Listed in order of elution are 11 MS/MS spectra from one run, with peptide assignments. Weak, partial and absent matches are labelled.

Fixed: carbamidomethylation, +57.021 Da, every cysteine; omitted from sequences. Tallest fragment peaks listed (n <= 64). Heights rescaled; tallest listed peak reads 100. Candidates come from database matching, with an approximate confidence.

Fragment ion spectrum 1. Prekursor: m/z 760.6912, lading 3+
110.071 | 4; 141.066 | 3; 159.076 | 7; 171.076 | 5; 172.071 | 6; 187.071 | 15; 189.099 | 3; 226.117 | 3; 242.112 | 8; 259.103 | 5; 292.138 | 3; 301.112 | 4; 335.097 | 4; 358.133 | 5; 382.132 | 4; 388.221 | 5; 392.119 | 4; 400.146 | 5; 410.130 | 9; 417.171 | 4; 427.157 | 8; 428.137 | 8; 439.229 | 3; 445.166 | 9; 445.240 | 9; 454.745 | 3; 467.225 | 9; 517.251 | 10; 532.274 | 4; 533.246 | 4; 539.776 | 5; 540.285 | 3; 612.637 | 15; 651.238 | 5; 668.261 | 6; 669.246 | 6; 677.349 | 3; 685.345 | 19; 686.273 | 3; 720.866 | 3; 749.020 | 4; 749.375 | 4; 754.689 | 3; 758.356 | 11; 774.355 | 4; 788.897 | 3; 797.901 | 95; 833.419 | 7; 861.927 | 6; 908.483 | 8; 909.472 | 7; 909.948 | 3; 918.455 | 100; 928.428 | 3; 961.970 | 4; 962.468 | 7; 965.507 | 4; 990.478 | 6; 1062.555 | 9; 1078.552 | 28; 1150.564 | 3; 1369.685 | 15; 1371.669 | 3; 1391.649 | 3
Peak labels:
110.071 → imm H
159.076 → a2
171.076 → int P[Oxidation]G
172.071 → int NG
187.071 → b2
226.117 → int GAP
242.112 → int P[Oxidation]GA
259.103 → int NGS
292.138 → int PGH
301.112 → b3
358.133 → b4
388.221 → y4
417.171 → a5
427.157 → b5-H2O
428.137 → b5-NH3
445.166 → b5
445.240 → y5
454.745 → y10++
467.225 → int P[Oxidation]GAPGA
517.251 → int PGAPGH
539.776 → y12++
668.261 → b8-H2O
669.246 → b8-NH3
685.345 → y15++
686.273 → b8
720.866 → y16++
749.375 → y17++
754.689 → precursor-H2O+++
788.897 → y18-H2O++
797.901 → y18++
833.419 → y19++
861.927 → y20++
908.483 → y10
909.948 → y21-NH3++
918.455 → y21++
961.970 → y22++
962.468 → y22++ M+1
965.507 → y11
990.478 → y23++
1078.552 → y12
1369.685 → y15
Leading candidate: GENGSP[Oxidation]GAPGAPGHP[Oxidation]GPP[Oxidation]GPVGPSGK
Assignment confidence: fair, 65%
Precursor neutral mass: 2279.052 Da

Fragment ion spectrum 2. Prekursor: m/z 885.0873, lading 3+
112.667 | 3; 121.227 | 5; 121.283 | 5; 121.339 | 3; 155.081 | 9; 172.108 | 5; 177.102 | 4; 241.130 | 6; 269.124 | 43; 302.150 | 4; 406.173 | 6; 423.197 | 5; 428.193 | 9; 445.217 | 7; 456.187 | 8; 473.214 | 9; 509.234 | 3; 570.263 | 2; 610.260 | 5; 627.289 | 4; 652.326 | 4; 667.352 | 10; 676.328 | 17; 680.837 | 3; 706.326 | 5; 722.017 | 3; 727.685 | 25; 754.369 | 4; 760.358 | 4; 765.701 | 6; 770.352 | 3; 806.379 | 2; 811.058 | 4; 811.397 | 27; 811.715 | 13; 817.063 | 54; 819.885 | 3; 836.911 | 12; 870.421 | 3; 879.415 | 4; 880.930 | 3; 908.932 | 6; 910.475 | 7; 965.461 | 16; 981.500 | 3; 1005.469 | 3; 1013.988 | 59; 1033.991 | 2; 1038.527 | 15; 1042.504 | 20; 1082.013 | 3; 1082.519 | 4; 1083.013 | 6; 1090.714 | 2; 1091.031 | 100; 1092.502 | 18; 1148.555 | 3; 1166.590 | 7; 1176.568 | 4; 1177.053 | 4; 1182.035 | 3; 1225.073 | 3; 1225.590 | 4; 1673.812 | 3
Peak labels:
155.081 → int PG
177.102 → a2
269.124 → int PGN
302.150 → b3
423.197 → int PGNPG
445.217 → a5
456.187 → b5-NH3
473.214 → b5
509.234 → int PGPP[Oxidation]GS
570.263 → b6
610.260 → b7-NH3
627.289 → b7
652.326 → y14++
667.352 → y7
680.837 → y15++
706.326 → b8-H2O
811.397 → y9
817.063 → y28+++
836.911 → y19++
879.415 → precursor-NH3+++
908.932 → y21++
910.475 → y10
965.461 → y22++
981.500 → y11
1005.469 → y23-NH3++
1013.988 → y23++
1033.991 → y24-NH3++
1038.527 → y12
1042.504 → y24++
1082.013 → y25-H2O++
1082.519 → y25-NH3++
1083.013 → y25-NH3++ M+1
1091.031 → y25++
1166.590 → y13
1176.568 → y27++
1225.073 → y28++
Leading candidate: GFPGNPGPP[Oxidation]GSP[Oxidation]GAAGHQGAVGSP[Oxidation]GPAGPR
Assignment confidence: fair, 65%
Precursor neutral mass: 2652.240 Da

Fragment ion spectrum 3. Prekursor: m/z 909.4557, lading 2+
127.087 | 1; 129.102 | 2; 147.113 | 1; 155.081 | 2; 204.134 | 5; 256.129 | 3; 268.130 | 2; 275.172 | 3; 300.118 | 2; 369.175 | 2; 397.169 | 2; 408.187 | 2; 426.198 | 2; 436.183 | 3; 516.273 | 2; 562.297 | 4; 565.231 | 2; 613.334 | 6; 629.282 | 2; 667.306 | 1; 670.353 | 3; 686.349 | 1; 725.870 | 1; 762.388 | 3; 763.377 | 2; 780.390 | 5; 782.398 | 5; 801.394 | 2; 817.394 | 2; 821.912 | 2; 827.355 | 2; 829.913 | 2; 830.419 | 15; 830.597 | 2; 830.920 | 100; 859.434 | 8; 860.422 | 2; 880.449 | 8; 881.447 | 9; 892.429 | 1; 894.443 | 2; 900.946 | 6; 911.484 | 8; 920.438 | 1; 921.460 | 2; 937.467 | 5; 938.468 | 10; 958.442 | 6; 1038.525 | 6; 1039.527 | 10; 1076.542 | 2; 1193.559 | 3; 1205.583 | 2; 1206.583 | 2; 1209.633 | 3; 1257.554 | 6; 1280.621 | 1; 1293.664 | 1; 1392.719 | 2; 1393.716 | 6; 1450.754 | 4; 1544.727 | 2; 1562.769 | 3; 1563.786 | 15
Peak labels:
129.102 → y1-H2O
147.113 → y1
204.134 → y2
256.129 → b3
268.130 → int GPP[Oxidation]
275.172 → y3
369.175 → b4
408.187 → b5-H2O
426.198 → b5
516.273 → y6
613.334 → y7
667.306 → b8
670.353 → y8
762.388 → b9-H2O
780.390 → b9
821.912 → y19-NH3++
830.419 → y19++
880.449 → y10
881.447 → b10
900.946 → precursor-NH3++
920.438 → b11-H2O
937.467 → y11
938.468 → b11
1038.525 → y12
1205.583 → b14
1206.583 → b14 M+1
1392.719 → y16
1562.769 → y18
Leading candidate: TGPP[Oxidation]GPSGITGPP[Oxidation]GPP[Oxidation]GAAGK
Assignment confidence: fair, 70%
Precursor neutral mass: 1816.897 Da

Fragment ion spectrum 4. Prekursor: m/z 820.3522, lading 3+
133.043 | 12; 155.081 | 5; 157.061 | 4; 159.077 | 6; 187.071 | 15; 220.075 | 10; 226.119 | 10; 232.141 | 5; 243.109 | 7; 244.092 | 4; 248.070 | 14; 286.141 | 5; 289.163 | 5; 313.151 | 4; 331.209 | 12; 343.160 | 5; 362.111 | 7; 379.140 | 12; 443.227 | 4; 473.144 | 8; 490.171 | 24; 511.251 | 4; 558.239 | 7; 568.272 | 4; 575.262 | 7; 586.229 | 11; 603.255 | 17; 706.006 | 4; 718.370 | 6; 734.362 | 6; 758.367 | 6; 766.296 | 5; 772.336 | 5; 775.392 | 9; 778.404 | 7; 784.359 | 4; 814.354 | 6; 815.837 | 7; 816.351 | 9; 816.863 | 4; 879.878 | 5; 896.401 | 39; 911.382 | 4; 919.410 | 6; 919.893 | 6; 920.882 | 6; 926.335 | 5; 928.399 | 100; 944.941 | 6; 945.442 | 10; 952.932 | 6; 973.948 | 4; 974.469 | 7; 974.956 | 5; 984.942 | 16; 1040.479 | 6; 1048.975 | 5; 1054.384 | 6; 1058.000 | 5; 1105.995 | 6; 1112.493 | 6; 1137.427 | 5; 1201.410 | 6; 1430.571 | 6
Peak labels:
133.043 → a1
220.075 → a2
226.119 → int PQ
232.141 → y2
243.109 → int NQ
248.070 → b2
313.151 → int PQS
331.209 → y3
362.111 → b3
443.227 → int SNQL
473.144 → b4-NH3
490.171 → b4
575.262 → a5
586.229 → b5-NH3
603.255 → b5
766.296 → y6
772.336 → y12++
814.354 → precursor-NH3+++
815.837 → y13++
879.878 → y14++
896.401 → y15-CH4SO++
919.893 → y15-NH3++
926.335 → y7
928.399 → y15++
984.942 → y16++
1048.975 → y17++
1054.384 → y8
1105.995 → y18++
1112.493 → b10-NH3
1137.427 → y9-CH4SO
1201.410 → y9
1430.571 → y11
Leading candidate: CSNQLPQSITKM[Oxidation]QCCCDVGR isolated at M+1
Assignment confidence: firm, 99%
Explained intensity: 66%; Backbone bonds with an ion: 14 of 19; From protein: Fibrillin-1 (Fbn1, A6HPX0); Position in protein: 345-364; Precursor neutral mass: 2458.035 Da (M+1 peak)

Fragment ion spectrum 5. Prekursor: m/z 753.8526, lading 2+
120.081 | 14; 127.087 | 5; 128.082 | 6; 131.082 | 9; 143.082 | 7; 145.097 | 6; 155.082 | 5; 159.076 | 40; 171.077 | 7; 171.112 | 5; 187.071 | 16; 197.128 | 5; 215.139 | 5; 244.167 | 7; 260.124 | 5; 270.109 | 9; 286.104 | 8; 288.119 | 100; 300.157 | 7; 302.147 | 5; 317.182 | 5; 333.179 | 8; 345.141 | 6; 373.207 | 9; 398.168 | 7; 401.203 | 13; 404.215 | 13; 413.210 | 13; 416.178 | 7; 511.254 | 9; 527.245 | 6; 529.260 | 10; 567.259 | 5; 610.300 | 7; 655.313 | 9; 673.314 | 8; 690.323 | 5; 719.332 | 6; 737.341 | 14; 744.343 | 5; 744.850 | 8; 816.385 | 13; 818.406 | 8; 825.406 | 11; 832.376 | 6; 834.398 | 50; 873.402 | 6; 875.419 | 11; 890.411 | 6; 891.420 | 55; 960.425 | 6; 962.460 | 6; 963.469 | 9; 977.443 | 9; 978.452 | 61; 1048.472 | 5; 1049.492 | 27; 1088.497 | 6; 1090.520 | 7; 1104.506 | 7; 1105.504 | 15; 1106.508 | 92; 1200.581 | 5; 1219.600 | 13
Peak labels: nothing assigned
Leading candidate: no confident match
Precursor neutral mass: 1505.691 Da

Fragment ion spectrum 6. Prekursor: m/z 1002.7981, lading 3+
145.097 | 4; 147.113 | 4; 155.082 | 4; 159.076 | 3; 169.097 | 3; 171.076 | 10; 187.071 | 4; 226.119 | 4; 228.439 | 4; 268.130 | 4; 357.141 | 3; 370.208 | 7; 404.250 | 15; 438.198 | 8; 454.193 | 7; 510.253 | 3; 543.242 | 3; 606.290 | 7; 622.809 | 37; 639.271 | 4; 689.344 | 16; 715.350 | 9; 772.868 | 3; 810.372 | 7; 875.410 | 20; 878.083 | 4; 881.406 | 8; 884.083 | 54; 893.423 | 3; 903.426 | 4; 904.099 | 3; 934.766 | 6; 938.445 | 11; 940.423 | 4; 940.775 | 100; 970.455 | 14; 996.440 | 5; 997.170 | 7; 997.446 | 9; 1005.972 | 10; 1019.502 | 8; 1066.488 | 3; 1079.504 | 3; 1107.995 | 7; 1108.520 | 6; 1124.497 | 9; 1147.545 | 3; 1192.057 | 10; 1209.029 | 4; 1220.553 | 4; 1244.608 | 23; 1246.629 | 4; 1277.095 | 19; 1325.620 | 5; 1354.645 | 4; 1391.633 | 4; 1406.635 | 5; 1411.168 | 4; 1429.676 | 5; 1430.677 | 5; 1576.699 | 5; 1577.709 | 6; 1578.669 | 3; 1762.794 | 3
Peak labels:
147.113 → y1
155.082 → int GP
159.076 → a2
169.097 → int PA
171.076 → int P[Oxidation]G
187.071 → b2
226.119 → int GPA
268.130 → int P[Oxidation]GP
357.141 → b4
370.208 → int P[Oxidation]GAK
404.250 → y4
438.198 → int P[Oxidation]GPP[Oxidation]G
454.193 → b5
543.242 → int P[Oxidation]GDTGV
622.809 → y13++
689.344 → y7
715.350 → y15++
772.868 → y16++
875.410 → y9
893.423 → y19++
940.775 → y31+++
970.455 → y21++
996.440 → b11
997.446 → y22-NH3++
1005.972 → y22++
1066.488 → b24++
1079.504 → y23++
1124.497 → b13
1192.057 → y26++
1244.608 → y13
1277.095 → y28++
1325.620 → y29++
1354.645 → y14-H2O
1391.633 → b16
1429.676 → y15
1430.677 → y15 M+1
Leading candidate: GEP[Oxidation]GPP[Oxidation]GPAGFAGPP[Oxidation]GADGQP[Oxidation]GAKGEP[Oxidation]GDTGVK
Assignment confidence: fair, 70%
Precursor neutral mass: 3005.372 Da

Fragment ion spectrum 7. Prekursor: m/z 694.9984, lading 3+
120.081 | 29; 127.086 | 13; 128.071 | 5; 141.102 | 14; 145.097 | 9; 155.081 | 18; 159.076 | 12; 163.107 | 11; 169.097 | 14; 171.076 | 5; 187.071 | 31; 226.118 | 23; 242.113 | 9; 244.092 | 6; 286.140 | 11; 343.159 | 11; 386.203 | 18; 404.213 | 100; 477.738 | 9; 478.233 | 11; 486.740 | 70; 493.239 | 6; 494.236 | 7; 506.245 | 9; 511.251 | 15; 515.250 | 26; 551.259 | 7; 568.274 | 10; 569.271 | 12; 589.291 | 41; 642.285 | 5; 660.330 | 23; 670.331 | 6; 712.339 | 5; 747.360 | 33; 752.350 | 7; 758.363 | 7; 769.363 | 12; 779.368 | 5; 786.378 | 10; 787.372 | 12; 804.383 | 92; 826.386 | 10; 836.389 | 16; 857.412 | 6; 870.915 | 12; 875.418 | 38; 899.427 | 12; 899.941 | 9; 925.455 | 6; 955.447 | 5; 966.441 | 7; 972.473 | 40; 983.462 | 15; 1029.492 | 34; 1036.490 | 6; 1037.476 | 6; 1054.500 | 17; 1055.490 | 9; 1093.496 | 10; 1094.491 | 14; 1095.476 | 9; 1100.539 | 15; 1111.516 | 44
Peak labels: nothing assigned
Leading candidate: unknown
Precursor neutral mass: 2081.973 Da

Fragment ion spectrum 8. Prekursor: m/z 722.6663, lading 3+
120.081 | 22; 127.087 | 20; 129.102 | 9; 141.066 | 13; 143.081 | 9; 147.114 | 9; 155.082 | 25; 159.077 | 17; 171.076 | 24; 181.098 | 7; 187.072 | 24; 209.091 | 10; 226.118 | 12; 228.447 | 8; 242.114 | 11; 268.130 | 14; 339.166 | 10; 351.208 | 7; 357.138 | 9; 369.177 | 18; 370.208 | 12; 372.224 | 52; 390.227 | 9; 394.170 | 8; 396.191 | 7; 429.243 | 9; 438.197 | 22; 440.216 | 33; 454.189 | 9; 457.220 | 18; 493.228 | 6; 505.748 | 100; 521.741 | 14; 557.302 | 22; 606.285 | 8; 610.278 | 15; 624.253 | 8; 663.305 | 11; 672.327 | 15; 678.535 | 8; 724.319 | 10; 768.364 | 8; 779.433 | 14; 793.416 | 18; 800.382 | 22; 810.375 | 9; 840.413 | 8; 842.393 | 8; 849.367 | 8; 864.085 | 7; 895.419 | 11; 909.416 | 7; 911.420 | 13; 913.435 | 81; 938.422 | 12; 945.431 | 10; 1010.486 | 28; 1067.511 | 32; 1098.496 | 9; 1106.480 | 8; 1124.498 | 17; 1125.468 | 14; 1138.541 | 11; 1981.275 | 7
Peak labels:
120.081 → imm F
127.087 → int GP-CO
129.102 → y1-H2O
143.081 → int P[Oxidation]G-CO
147.114 → y1
155.082 → int GP
159.077 → a2
171.076 → int P[Oxidation]G
187.072 → b2
226.118 → int QP
242.114 → int GP[Oxidation]A
268.130 → int GPP[Oxidation]
339.166 → int AGPP[Oxidation]
357.138 → b4
372.224 → y4
454.189 → int P[Oxidation]GP[Oxidation]P[Oxidation]G
457.220 → y10++
505.748 → y11++
557.302 → y6
663.305 → y15-NH3++
672.327 → y7
800.382 → y9
895.419 → y10-H2O
913.435 → y10
1010.486 → y11
1067.511 → y12
1138.541 → y13
Leading candidate: GEP[Oxidation]GP[Oxidation]P[Oxidation]GP[Oxidation]AGFAGPP[Oxidation]GADGQPGAK
Assignment confidence: speculative, 35%
Precursor neutral mass: 2164.977 Da

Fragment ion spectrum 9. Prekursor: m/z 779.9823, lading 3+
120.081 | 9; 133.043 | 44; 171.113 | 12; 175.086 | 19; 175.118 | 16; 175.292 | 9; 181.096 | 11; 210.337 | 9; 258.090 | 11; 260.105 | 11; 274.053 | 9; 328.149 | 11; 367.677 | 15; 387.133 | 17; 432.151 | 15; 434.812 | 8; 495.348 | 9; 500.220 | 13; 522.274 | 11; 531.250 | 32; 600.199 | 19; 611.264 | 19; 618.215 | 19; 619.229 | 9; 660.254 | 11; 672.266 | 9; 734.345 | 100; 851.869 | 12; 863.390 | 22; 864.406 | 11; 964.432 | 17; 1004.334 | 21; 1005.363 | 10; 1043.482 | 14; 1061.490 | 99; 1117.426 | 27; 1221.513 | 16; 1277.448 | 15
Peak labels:
120.081 → imm F
133.043 → imm C(cam)
175.118 → y1
258.090 → int PC
260.105 → int GW[Oxidation]
328.149 → int PTE
367.677 → y6++
387.133 → int PCE
432.151 → int GW[Oxidation]GD
500.220 → int PCEL
522.274 → y4
531.250 → y9++
600.199 → b6-H2O
611.264 → y10++
618.215 → b6
734.345 → y6
851.869 → y14-H2O++
863.390 → y7
964.432 → y8
1004.334 → b9
1043.482 → y9-H2O
1061.490 → y9
1117.426 → b10
1221.513 → y10
1277.448 → b11
Leading candidate: GEGW[Oxidation]GDPCELCPTEPDEAFR
Assignment confidence: speculative, 35%
Precursor neutral mass: 2336.925 Da

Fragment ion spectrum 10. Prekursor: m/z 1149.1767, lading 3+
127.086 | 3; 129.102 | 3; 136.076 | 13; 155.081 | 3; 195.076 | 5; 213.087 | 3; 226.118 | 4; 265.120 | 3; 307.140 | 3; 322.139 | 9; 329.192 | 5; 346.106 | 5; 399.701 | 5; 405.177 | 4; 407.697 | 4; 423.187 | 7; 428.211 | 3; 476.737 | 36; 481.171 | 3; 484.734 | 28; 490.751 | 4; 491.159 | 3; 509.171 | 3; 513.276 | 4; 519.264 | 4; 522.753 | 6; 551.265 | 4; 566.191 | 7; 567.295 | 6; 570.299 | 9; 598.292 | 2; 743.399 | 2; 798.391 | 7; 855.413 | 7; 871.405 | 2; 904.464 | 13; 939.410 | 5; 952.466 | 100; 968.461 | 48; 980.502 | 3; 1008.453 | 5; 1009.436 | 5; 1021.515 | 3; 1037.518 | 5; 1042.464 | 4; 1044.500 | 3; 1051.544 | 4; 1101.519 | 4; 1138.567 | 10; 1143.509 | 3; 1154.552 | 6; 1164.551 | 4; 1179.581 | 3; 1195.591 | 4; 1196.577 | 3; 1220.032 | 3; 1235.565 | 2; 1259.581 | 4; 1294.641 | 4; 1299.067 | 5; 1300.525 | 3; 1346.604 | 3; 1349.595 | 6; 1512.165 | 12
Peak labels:
129.102 → y1-H2O
136.076 → imm Y
307.140 → y2
322.139 → b3
405.177 → b4-H2O
423.187 → b4
567.295 → y4
939.410 → y7
1143.509 → precursor-NH3+++
1164.551 → y9
1220.032 → y20++
1299.067 → y22++
1349.595 → y23++
1512.165 → y26++
Leading candidate: TGYTPDITGTACVDLNECNQAPKPCN[Deamidated]FICK
Assignment confidence: good, 90%
Error: -0.3 ppm; Explained intensity: 17%; Backbone bonds with an ion: 9 of 29; From protein: Fibrillin-1 (Fbn1, A6HPX0); Position in protein: 2432-2461; Precursor neutral mass: 3444.508 Da

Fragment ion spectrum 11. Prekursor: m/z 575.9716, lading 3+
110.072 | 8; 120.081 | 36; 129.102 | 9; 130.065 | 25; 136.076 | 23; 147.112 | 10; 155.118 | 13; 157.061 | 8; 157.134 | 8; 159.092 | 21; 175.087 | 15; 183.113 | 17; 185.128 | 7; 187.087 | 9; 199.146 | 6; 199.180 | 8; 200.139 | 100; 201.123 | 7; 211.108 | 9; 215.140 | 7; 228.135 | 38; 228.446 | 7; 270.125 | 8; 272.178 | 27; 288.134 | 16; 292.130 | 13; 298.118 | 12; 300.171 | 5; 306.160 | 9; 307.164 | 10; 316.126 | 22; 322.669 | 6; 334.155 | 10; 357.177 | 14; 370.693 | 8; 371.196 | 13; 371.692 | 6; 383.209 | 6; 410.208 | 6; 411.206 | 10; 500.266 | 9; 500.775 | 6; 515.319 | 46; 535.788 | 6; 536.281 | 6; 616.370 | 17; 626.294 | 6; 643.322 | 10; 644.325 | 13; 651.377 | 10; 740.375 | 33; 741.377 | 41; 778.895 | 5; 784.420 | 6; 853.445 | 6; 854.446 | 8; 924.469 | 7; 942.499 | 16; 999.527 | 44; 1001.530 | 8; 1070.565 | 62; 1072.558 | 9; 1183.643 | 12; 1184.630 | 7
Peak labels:
129.102 → y1-H2O
147.112 → y1
157.134 → int IA-CO
159.092 → imm W
185.128 → int IA
200.139 → a2
201.123 → y4-NH3++
211.108 → b2-NH3
228.135 → b2
270.125 → int T[Dehydrated]W
288.134 → int WT
300.171 → y6-NH3++
357.177 → b3
500.266 → y10++
515.319 → y5
535.788 → y11++
616.370 → y6
741.377 → y14-NH3++
924.469 → b9
942.499 → y9
999.527 → y10
1070.565 → y11
1183.643 → y12
Leading candidate: NLEWIAGGT[Dehydrated]WTPSALK
Assignment confidence: good, 85%
Error: +2.5 ppm; Explained intensity: 52%; Backbone bonds with an ion: 10 of 15; From protein: Collagen alpha-2(VI) chain (Col6a2, A6JKC0); Position in protein: 701-716; Precursor neutral mass: 1724.893 Da

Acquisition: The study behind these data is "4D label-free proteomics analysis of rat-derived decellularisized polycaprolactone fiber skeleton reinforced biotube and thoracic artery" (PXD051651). Material from Rattus norvegicus was analysed. Experimental condition: material: decellularized polycaprolactone fiber reinforced biotube. The peptides result from digestion with trypsin. Fragmentation was carried out by HCD, with Orbitrap Fusion as the instrument.